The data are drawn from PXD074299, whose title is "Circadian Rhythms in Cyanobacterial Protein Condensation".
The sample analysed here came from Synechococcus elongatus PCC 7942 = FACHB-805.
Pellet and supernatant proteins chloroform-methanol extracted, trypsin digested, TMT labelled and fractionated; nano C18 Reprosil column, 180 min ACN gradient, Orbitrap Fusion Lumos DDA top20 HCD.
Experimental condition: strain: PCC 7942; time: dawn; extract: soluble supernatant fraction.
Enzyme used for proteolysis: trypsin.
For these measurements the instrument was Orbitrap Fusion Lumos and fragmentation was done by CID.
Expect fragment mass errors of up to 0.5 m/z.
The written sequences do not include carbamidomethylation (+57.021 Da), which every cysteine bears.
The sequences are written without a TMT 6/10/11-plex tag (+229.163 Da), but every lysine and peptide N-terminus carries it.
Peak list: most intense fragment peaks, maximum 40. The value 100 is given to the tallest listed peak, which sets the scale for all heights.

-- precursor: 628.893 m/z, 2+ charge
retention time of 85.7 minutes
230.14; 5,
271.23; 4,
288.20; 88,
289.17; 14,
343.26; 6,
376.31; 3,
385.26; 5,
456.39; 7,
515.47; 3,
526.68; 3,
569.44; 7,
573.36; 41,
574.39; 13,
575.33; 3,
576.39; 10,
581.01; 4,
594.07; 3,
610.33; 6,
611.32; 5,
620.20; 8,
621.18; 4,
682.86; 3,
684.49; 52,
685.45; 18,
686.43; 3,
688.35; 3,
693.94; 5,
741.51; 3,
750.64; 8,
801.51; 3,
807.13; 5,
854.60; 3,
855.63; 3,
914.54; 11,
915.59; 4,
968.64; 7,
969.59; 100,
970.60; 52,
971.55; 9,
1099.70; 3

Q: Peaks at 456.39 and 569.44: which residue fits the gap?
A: The peaks are 113.05 apart, matching leucine or isoleucine (L/I) with residue mass 113.08.

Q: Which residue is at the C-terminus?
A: Residue: arginine (R).

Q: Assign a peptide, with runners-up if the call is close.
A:
1) ILLDGIDLR [85%]
2) ILIDGIDIR [10%]

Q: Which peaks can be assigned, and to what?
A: 271.23 y2-NH3 | 288.20 y2 | 343.26 b1 | 385.26 y3-H2O | 456.39 b2 | 569.44 b3 | 573.36 y5 | 574.39 y5 isotope | 620.20 p-H2O++ | 684.49 b4 | 685.45 b4 isotope | 688.35 y6 | 741.51 b5 | 801.51 y7 | 854.60 b6 | 914.54 y8 | 915.59 y8 isotope | 969.59 b7 | 970.60 b7 isotope

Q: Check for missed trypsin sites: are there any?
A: No missed sites.

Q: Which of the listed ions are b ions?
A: b1, b2, b3, b4, b5, b6 and b7.

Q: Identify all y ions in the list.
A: y2, y5, y6, y7 and y8.